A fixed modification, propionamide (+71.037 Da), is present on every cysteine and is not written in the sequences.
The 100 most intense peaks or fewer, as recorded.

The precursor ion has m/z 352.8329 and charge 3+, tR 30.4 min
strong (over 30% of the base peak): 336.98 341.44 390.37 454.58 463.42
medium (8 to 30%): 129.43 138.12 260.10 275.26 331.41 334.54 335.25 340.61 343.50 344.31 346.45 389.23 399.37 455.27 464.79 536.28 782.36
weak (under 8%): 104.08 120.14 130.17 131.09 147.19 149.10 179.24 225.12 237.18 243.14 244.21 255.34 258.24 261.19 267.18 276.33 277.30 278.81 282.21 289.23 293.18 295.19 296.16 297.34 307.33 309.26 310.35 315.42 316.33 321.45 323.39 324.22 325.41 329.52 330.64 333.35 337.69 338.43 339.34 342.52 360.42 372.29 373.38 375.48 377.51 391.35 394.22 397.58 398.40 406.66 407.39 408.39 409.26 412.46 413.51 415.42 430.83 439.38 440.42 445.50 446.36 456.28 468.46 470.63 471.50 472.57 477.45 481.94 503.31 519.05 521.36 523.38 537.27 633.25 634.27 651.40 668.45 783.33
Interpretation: MQEFMDKK
Match probability: 0.99
Mods: none
Elemental formula: C45H73N11O14S2
Calculated monoisotopic mass: 1055.4780 Da
Precursor mass error: -1.1 ppm
Intensity explained: 31%
Bonds covered: 7 of 7
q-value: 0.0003
Species: Clostridioides difficile
Neutral mass: 1055.477 Da
Interpreted peaks: 463.42 [y7^2+], 390.37 [y3], 399.37 [y6^2+], 334.54 [b5^2+ or y5^2+], 138.12 [y2^2+], 275.26 [y2], 260.10 [b2], 536.28 [b4], 389.23 [b3], 782.36 [b6], 521.36 [y4], 243.14 [b2-17], 391.35 [y3 isotope], 147.19 [y1], 783.33 [b6 isotope], 537.27 [b4 isotope], 120.14 [imm(F)]

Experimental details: The origin of the sample is Clostridioides difficile 630. The protease here was trypsin. Instrument: LTQ Orbitrap Velos (fragmentation by CID). Expect fragment mass errors of up to 0.5 m/z.